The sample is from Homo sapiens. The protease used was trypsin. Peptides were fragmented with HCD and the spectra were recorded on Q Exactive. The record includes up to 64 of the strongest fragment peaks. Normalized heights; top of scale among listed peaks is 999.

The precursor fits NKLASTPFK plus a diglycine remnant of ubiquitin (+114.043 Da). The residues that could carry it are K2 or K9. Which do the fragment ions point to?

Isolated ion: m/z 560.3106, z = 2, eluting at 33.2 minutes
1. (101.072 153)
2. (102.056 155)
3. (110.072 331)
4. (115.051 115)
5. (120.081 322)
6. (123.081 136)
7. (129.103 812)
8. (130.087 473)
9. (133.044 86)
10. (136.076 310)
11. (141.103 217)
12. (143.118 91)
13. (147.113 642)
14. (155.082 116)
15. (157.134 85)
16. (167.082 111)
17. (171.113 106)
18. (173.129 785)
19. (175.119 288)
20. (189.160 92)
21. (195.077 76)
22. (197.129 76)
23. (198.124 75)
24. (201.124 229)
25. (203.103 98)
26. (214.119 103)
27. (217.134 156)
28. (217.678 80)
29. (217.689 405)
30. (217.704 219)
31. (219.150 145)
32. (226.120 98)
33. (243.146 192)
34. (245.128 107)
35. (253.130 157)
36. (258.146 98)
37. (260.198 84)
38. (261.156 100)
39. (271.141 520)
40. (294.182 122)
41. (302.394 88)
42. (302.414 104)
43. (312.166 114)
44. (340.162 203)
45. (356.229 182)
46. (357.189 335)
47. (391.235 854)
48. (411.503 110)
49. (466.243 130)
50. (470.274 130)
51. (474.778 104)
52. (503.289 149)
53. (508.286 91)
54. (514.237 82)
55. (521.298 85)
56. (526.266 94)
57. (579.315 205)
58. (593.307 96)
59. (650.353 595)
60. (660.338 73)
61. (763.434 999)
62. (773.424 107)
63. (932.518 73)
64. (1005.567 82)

K2 is the modified position, so the peptide reads NK(+114.04)LASTPFK. The evidence from y1 at 147.113, y3 at 391.235 and y7 at 763.434 fits K2 and not K9.

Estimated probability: 0.99
Peaks accounted for: 763.434 y7, 391.235 y3, 129.103 y1-H2O, 147.113 y1, 650.353 y6, 130.087 y1-NH3, 357.189 b2, 120.081 imm F, 579.315 y5, 340.162 b2-NH3, 503.289 y8^2, 470.274 b3, 294.182 y2, 1005.567 y8